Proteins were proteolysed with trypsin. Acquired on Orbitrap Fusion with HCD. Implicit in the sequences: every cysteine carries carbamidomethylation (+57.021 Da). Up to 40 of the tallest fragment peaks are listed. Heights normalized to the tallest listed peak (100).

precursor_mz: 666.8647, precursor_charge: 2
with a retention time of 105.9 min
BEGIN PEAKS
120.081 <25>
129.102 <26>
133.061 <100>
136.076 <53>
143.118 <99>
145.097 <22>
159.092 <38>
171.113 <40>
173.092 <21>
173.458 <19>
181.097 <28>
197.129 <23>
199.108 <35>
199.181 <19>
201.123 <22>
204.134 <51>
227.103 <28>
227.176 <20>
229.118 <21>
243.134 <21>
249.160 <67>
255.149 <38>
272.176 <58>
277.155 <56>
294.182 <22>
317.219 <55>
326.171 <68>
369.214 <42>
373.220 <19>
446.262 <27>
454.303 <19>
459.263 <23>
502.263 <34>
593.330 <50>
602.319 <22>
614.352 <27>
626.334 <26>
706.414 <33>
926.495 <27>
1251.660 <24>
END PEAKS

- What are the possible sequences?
  GLNNDLLFELGK
Certainty: 99%

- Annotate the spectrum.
  204.13 is y2, 317.22 is y3, 446.26 is y4, 593.33 is y5, 706.41 is y6, 171.11 is b2, 129.10 is y1-H2O, 143.12 is a2, 120.08 is imm(F)